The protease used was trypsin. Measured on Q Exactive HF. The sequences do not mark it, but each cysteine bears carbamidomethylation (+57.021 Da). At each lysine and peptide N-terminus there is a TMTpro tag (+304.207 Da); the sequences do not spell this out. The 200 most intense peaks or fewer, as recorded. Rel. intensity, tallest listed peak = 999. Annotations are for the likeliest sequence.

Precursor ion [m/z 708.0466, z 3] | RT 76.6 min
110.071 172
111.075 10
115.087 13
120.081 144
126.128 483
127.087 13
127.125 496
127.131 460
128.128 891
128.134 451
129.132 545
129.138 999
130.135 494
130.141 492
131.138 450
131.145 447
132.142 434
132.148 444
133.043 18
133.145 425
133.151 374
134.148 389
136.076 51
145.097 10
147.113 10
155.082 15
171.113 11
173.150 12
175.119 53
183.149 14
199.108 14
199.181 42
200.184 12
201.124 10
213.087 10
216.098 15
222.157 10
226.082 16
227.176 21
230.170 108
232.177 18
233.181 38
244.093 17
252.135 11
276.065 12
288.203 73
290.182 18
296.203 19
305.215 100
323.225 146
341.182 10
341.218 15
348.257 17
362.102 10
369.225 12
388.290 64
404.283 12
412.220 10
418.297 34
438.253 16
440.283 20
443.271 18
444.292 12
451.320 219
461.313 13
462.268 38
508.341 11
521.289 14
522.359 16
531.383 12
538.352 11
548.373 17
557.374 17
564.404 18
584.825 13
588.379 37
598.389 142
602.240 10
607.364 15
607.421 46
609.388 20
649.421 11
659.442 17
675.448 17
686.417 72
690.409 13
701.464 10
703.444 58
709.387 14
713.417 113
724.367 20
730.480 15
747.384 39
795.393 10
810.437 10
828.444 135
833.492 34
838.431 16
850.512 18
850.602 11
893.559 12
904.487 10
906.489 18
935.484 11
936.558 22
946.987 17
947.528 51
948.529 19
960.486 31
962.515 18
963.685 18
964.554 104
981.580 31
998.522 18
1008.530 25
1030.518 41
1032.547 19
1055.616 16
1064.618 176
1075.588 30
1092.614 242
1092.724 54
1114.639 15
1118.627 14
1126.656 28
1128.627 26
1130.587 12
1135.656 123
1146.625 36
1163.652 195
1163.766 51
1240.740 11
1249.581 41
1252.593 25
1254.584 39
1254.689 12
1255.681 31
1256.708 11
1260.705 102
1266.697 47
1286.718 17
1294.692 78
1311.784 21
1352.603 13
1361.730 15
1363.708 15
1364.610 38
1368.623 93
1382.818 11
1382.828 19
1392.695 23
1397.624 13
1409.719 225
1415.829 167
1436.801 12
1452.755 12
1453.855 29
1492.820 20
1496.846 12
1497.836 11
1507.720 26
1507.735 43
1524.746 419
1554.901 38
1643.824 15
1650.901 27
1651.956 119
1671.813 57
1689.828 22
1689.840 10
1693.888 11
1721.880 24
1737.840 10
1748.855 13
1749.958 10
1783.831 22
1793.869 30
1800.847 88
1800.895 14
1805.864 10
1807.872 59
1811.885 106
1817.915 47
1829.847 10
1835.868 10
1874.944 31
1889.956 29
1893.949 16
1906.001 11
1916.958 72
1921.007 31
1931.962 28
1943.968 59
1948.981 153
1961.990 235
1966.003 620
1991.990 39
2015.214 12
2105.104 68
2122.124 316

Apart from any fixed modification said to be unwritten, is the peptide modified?
No, none to report.

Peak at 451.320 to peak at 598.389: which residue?
Spacing 147.069 -> phenylalanine (F), residue mass 147.068.

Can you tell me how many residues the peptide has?
12 residues long.

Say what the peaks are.
- 120.081: Imm-F
- 126.128: tag reporter
- 127.125: tag reporter
- 127.131: tag reporter
- 128.128: tag reporter
- 128.134: tag reporter
- 129.132: tag reporter
- 129.138: tag reporter
- 130.135: tag reporter
- 130.141: tag reporter
- 131.138: tag reporter
- 131.145: tag reporter
- 132.142: tag reporter
- 132.148: tag reporter
- 133.145: tag reporter
- 133.151: tag reporter
- 134.148: tag reporter
- 305.215: cleaved tag
- 362.102: int. MDD
- 451.320: y1
- 461.313: b1
- 557.374: b2-NH3
- 598.389: y2
- 675.448: a3
- 686.417: b3-NH3
- 703.444: b3
- 713.417: y3
- 810.437: y4-H2O
- 828.444: y4
- 833.492: b4-NH3
- 850.512: b4
- 936.558: a5
- 947.528: b5-NH3
- 948.529: b5-NH3 iso1
- 964.554: b5
- 1030.518: y6
- 1064.618: a6
- 1075.588: b6-NH3
- 1092.614: b6
- 1135.656: a7
- 1146.625: b7-NH3
- 1163.652: b7
- 1266.697: a8
- 1294.692: b8
- 1392.695: b9-NH3
- 1409.719: b9
- 1507.720: b10-NH3
- 1524.746: b10
- 1643.824: a11
- 1671.813: b11
- 2122.124: precursor

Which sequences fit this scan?
RLEFNQAMDDFK, 0.99

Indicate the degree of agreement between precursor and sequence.
By calculation the m/z is 708.0464, which means an error of +0.3 ppm.

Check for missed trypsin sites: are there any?
1 left uncut: after R1.

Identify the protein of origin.
CUE domain containing 1 (Cuedc1, Q5PQP8), residues 48 to 59.

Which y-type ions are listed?
y1, y2, y3, y4 and y6.